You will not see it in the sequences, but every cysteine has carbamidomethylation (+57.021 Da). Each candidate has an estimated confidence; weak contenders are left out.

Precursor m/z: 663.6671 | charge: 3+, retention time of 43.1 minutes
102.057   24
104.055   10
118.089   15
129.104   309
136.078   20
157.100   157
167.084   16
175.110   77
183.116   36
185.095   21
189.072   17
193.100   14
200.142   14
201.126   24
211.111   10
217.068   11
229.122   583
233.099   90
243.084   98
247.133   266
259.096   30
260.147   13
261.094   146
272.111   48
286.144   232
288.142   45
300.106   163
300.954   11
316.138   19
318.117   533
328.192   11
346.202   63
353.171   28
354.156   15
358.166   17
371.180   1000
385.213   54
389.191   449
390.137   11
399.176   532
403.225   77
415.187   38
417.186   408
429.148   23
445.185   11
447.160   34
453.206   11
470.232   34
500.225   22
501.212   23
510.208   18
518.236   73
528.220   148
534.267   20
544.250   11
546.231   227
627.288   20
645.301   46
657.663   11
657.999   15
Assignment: QVVEELSPDHYPYEGVK (confidence 60%)
Neutral mass: 1987.979 Da
Peaks accounted for: 136.078 immonium Y; 200.142 a2; 211.111 b2-NH3; 657.663 precursor-H2O(3+); 657.999 precursor-H2O(3+) iso1

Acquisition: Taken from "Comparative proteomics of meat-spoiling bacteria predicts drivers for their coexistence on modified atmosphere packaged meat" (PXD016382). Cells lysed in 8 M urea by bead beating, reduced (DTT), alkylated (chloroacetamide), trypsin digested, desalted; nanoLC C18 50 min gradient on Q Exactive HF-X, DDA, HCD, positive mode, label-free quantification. Proteins were subjected to digestion with trypsin. The peptide ions were fragmented by HCD; the mass spectrometer was Q Exactive HF-X.